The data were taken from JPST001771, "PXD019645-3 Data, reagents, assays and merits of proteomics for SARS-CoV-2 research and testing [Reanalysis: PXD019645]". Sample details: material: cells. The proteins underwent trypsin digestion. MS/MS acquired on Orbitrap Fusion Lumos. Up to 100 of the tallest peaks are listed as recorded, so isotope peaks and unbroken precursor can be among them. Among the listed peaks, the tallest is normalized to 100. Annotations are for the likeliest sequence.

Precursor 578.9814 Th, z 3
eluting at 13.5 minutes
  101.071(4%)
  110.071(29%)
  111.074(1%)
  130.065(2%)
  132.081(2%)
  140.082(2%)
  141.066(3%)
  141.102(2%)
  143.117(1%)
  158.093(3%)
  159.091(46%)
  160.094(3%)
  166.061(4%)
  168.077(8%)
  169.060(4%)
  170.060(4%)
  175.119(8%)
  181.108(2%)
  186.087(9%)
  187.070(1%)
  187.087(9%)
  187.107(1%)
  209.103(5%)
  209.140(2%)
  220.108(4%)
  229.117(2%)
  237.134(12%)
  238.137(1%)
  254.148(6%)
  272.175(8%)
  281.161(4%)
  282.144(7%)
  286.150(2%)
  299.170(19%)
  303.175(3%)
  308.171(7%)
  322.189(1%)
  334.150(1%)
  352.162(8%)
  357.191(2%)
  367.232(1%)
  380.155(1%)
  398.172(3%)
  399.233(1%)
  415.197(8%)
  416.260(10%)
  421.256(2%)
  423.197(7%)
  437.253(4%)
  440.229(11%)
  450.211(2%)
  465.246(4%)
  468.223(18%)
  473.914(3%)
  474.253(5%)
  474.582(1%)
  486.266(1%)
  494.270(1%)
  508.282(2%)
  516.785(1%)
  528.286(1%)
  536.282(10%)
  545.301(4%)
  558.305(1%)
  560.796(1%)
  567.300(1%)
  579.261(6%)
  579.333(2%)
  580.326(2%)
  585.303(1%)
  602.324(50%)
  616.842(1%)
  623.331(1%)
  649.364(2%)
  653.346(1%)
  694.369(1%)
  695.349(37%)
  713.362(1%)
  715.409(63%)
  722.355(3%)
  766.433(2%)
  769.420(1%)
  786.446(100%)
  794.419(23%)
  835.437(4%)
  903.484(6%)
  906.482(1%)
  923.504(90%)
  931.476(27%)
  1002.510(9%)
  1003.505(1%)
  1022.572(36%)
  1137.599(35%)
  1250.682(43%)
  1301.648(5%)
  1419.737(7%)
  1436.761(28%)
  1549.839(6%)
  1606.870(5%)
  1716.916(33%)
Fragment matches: y1+ at 175.119 | y2+ at 303.175 | y3+ at 416.260 | y4+ at 545.301 | y5+ at 602.324 | y6+ at 715.409 | y7+ at 786.446 | y8+ at 923.504 | y9+ at 1022.572 | y10+ at 1137.599 | y11+ at 1250.682 | y12+ at 1436.761 | y13+ at 1549.839 | y14+ at 1606.870 | b2+ at 186.087 | b3+ at 299.170 | b6+ at 713.362 | y2-NH3+ at 286.150 | y3-NH3+ at 399.233 | y5-NH3+ at 585.303 | y7-NH3+ at 769.420 | y8-NH3+ at 906.482 | y11-H2O++ at 616.842 | y12-NH3+ at 1419.737 | b2-H2O+ at 168.077 | b2-NH3+ at 169.060 | b3-H2O+ at 281.161 | b3-NH3+ at 282.144 | b4-NH3+ at 468.223 | b6-H2O+ at 695.349 | b7-H2O+ at 794.419 | b8-H2O+ at 931.476 | b9-H2O+ at 1002.510 | b10-H2O++ at 558.305 | a1+ at 101.071 | a2+ at 158.093 | int. HA-CO at 181.108 | int. GE at 187.070 | int. HA at 209.103 | int. VH-CO at 209.140 | int. LD at 229.117 | int. VH at 237.134 | int. VHA at 308.171 | int. HAL at 322.189 | int. DVH at 352.162 | int. GLW at 357.191 | int. WLD at 415.197 | int. VHAL at 421.256 | int. DVHA at 423.197 | int. LDVH at 465.246 | Imm-H at 110.071 | Imm-W at 159.091 | Imm-H isotope at 111.074 | Imm-W isotope at 160.094 | int. VH isotope at 238.137 | b9-H2O+ isotope at 1003.505
Best candidate: QGLWLDVHALGELQR (0.99)
Chemical formula: C78H123N23O22 | Theoretical neutral mass: 1733.9213 Da | Intensity explained: 83% | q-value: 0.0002 | Neutral mass: 1733.922 Da